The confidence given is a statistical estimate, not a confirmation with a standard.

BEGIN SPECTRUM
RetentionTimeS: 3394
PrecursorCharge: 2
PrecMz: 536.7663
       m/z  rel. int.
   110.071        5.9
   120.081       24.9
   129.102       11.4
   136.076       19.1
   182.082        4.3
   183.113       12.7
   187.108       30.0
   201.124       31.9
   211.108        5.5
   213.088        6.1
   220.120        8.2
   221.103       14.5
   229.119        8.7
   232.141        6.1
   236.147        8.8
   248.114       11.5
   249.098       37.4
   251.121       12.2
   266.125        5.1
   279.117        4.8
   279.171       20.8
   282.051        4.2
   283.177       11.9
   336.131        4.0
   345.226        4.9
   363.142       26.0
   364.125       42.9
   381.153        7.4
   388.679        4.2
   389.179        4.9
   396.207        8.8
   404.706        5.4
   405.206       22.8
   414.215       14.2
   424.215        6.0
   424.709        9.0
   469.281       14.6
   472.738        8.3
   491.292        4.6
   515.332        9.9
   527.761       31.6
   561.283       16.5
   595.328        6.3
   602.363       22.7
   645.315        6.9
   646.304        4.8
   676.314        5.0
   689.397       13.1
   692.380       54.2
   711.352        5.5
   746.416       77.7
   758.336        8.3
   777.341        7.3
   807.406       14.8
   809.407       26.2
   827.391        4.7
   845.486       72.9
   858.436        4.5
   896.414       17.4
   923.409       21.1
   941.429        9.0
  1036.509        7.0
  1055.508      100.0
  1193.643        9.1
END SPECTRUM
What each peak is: 692.380 -> y6; 364.125 -> b3-17; 249.098 -> b2-17; 527.761 -> parent-18^2+; 363.142 -> b3-18; 120.081 -> immonium F; 279.171 -> y2; 561.283 -> internal PGKMF; 807.406 -> y7; 414.215 -> internal PGKM; 283.177 -> internal PGK; 248.114 -> b2-18; 941.429 -> b8; 472.738 -> y8^2+; 381.153 -> b3; 777.341 -> b7-17; 645.315 -> b6-18; 595.328 -> y5; 110.071 -> immonium H; 266.125 -> b2; 388.679 -> b7-18^2+
Proposed sequence: QHDPGKMFI
How sure: near certain, 99%
Theoretical neutral mass: 1071.5172 Da
Explained intensity: 35%
Bonds covered: 6 of 8
From protein: RNA-binding protein Musashi homolog 2 (MSI2, Q96DH6)
Taxon: Homo sapiens
Order not shown by the fragments: G5-M7

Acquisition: The sample analysed here came from Homo sapiens. Conditions of this sample: material: primary tumor tissue (colon); clinical group: colorectal adenocarcinoma; extract: HLA class I peptides (W6/32 immunoprecipitation). Which protease was used? None; the peptides were measured undigested. What were the spectra measured on? Orbitrap Ascend.